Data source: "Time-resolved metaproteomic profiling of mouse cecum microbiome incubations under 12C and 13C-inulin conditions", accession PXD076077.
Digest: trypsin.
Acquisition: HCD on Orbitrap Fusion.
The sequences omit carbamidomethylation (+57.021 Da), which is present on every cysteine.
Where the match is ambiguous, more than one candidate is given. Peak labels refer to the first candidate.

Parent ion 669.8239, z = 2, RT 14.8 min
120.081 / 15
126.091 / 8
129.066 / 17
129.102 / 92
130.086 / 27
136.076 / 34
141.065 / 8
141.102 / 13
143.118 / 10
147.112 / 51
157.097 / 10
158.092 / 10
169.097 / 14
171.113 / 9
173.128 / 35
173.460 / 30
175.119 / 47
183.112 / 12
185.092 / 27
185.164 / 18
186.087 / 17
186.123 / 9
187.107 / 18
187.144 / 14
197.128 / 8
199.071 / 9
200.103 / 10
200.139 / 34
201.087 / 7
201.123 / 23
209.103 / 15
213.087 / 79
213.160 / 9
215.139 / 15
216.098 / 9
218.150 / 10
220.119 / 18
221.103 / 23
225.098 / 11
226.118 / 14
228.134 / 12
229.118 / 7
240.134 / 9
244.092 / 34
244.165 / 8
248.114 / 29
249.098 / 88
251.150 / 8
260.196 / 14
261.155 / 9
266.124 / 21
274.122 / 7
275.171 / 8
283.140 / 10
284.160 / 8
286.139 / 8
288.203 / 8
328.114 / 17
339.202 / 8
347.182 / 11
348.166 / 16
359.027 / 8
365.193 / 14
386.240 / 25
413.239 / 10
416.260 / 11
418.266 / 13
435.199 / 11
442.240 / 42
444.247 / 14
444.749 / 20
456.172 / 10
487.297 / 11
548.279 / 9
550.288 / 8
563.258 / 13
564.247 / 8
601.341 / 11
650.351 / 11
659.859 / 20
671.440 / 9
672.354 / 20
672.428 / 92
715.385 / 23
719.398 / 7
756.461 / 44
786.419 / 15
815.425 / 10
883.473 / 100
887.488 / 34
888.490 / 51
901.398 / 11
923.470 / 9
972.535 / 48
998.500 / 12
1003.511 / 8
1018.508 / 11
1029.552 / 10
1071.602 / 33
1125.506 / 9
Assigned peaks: y1 = 175.12; y2 = 288.20; y3 = 416.26; y4 = 487.30; y5 = 601.34; y6 = 715.39; y7 = 786.42; y8 = 883.47; y8(2+) = 442.24; y9 = 998.50; y10(2+) = 548.28; b2 = 129.07; b3 = 244.09; b5 = 456.17; y1-NH3 = 158.09; a3 = 216.10
Hits:
1. AGDPDPANNAQLR (prob. 0.99)
Calculated monoisotopic mass: 1337.6324 Da
Precursor error: +0.6 ppm
Backbone bonds with an ion: 11 of 12
Precursor neutral mass: 1337.633 Da
Order taken from the database: A1-G2